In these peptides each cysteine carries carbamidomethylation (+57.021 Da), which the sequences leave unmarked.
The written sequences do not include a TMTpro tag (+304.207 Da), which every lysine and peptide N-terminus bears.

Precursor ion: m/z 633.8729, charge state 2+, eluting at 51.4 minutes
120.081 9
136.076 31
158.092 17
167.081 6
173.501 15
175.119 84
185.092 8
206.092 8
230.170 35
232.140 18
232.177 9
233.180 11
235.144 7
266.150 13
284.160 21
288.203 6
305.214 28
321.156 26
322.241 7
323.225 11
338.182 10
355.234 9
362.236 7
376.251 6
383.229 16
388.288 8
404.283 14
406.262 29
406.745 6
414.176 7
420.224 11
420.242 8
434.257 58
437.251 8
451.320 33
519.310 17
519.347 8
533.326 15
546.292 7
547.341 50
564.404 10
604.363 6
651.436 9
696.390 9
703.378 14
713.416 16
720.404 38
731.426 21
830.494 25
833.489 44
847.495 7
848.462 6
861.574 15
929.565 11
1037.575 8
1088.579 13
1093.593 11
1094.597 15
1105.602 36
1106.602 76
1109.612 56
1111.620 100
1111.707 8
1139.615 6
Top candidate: EIPSVVYR (confidence 99%)
Theoretical neutral mass: 1265.7304 Da
Bond coverage: 6 of 7
Protein match: Leucine-rich repeat protein SHOC-2 (Shoc2, Q6AYI5)
Residues: 183-190
Organism: Rattus norvegicus
Stretches of unproven order: P3-S4
Identified fragments: 136.076 = Imm-Y, 158.092 = y1-NH3, 175.119 = y1, 266.150 = int PSV-H2O, 284.160 = int PSV, 305.214 = cleaved tag, 321.156 = y2-NH3, 338.182 = y2, 383.229 = int PSVV, 406.262 = a1, 420.224 = y3-NH3, 434.257 = b1, 437.251 = y3, 519.347 = a2, 546.292 = int PSVVY, 547.341 = b2, 703.378 = y6-NH3, 713.416 = b4-H2O, 720.404 = y6, 731.426 = b4, 830.494 = b5, 833.489 = y7, 929.565 = b6

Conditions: The biological material was derived from Rattus norvegicus. Proteolytic enzyme: trypsin. For these measurements the instrument was Orbitrap Fusion and fragmentation was done by HCD.